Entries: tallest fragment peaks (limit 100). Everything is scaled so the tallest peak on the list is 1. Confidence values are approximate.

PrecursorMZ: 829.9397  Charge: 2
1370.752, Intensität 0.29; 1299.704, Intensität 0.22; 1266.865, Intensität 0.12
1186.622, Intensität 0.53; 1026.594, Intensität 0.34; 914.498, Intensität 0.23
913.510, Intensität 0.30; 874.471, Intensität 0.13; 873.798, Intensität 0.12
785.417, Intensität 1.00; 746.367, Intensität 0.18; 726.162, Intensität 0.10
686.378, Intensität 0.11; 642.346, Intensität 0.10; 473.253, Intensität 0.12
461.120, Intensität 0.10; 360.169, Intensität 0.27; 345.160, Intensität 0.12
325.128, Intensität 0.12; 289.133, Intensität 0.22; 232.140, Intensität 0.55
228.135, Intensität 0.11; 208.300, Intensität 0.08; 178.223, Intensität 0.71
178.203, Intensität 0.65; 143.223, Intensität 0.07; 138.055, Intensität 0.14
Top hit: C[Carbamidomethyl]KALC[Carbamidomethyl]LKPELVN[Deamidated]GR
Confidence in the match: 0.50
Next best: C[Carbamidomethyl]KALC[Carbamidomethyl]LKPEIVN[Deamidated]GR 0.50
Ions assigned, taking the likeliest candidate: 232.140 y2; 289.133 b2; 345.160 internal ALC[Carbamidomethyl]; 360.169 b3; 473.253 b4; 746.367 b6; 785.417 y7; 874.471 b7; 913.510 y8; 1026.594 y9; 1186.622 y10; 1299.704 y11; 1370.752 y12

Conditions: The sample material stems from Macaca mulatta. Recorded for this sample: material: depleted plasma; health: cortical injury of primary motor cortex; time: 14 days after injury (before second infusion). Digestion enzyme: trypsin. Tandem mass spectra were obtained on Orbitrap Fusion Lumos by means of HCD fragmentation.